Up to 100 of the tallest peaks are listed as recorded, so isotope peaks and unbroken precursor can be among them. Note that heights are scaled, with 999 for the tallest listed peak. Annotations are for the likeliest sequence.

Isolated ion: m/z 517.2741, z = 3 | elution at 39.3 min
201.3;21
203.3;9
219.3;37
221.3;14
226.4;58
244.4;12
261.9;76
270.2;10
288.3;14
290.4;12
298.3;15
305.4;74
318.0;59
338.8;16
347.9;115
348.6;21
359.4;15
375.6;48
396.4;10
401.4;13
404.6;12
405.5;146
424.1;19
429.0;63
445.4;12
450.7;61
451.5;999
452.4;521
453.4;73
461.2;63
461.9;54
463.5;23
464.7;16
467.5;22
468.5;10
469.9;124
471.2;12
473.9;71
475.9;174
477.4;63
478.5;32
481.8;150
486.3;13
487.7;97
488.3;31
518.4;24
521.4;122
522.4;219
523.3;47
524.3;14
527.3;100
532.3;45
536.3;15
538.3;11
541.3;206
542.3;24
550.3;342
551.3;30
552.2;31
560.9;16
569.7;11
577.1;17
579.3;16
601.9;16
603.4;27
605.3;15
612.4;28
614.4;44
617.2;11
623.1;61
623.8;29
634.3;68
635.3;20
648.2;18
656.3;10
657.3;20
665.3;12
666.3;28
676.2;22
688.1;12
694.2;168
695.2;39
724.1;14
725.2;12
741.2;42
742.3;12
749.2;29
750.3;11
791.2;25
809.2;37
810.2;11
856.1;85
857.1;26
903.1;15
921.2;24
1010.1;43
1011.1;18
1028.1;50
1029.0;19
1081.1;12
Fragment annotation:
- 451.5: y_1
- 694.2: y_3
- 347.9: y_3^2+
- 809.2: y_4
- 405.5: y_4^2+
- 741.2: b_3
- 856.1: b_4
- 550.3: b_6^2+
- 676.2: y_3-H2O
- 541.3: b_6-H2O^2+
- 695.2: y_3 13C
- 742.3: b_3 13C
- 810.2: y_4 13C
- 857.1: b_4 13C
Hits:
  (+304.21)-YC(+57.02)LDDQK(+304.21) (98%)
Chemical formula: C53[13C]14H108N16[15N]2O21S; Error: -4.0 ppm; Neutral mass: 1548.800 Da; Residues the ladder does not order: Y1-L3, D5-Q6

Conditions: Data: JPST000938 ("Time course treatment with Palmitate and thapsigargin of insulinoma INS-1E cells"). Taxon: Rattus rattus. Sample conditions: material: INS-1E insulinoma cells; strain: INS-1E. The proteins were cleaved with trypsin. MS instrument: LTQ Orbitrap Velos | fragmentation: CID. Fragments were measured at unit resolution, so match them within 0.5 m/z.